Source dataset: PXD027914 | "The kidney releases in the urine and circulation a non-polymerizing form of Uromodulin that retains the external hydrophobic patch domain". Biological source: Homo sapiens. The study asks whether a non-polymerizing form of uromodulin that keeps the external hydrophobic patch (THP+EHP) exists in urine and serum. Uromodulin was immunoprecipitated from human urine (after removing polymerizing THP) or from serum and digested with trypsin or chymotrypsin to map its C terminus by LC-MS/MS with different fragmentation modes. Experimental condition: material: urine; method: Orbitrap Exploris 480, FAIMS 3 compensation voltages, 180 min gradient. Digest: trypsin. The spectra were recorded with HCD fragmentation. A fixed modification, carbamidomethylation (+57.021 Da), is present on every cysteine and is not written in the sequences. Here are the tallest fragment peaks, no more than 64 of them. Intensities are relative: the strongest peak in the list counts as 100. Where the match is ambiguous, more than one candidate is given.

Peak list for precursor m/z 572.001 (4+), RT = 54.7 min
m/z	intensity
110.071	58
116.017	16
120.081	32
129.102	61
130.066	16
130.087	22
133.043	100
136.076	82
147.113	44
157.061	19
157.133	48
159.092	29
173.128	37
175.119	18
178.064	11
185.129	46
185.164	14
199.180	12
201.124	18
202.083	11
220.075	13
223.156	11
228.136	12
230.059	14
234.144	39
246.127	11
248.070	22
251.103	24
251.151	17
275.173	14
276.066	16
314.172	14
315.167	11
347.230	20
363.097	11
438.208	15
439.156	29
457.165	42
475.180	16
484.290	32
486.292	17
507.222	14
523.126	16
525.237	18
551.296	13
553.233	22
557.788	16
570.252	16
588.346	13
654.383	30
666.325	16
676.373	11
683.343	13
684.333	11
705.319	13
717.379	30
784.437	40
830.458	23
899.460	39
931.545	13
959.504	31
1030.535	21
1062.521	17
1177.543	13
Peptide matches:
* EGSNSLICSCDYDGGSVHISK - 90%
Chemical formula: C92H145N27O37S2; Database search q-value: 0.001; Source protein: Pro-epidermal growth factor (EGF, P01133); Species: Homo sapiens; Precursor neutral mass: 2283.975 Da; Residues whose order the peaks leave open: E1-S5, L6-C10, G14-V17
Interpreted peaks:
110.071	58	immonium H
116.017	16	unassigned
120.081	32	unassigned
129.102	61	y1-H2O
130.066	16	unassigned
130.087	22	y1-NH3
133.043	100	immonium C(cam)
136.076	82	immonium Y
147.113	44	y1
157.061	19	unassigned
157.133	48	unassigned
159.092	29	unassigned
173.128	37	unassigned
175.119	18	unassigned
178.064	11	unassigned
185.129	46	unassigned
185.164	14	unassigned
199.180	12	unassigned
201.124	18	unassigned
202.083	11	internal GGS
220.075	13	unassigned
223.156	11	unassigned
228.136	12	unassigned
230.059	14	unassigned
234.144	39	y2
246.127	11	unassigned
248.070	22	unassigned
251.103	24	unassigned
251.151	17	unassigned
275.173	14	unassigned
276.066	16	unassigned
314.172	14	unassigned
315.167	11	internal NSL
347.230	20	y3
363.097	11	internal SCD
438.208	15	unassigned
439.156	29	unassigned
457.165	42	b5-H2O
475.180	16	b5
484.290	32	y4
486.292	17	unassigned
507.222	14	unassigned
523.126	16	internal CSCD
525.237	18	unassigned
551.296	13	unassigned
553.233	22	unassigned
557.788	16	unassigned
570.252	16	b6-H2O
588.346	13	unassigned
654.383	30	unassigned
666.325	16	unassigned
676.373	11	unassigned
683.343	13	b7-H2O
684.333	11	unassigned
705.319	13	unassigned
717.379	30	unassigned
784.437	40	y8
830.458	23	unassigned
899.460	39	y9
931.545	13	unassigned
959.504	31	unassigned
1030.535	21	unassigned
1062.521	17	y10
1177.543	13	y11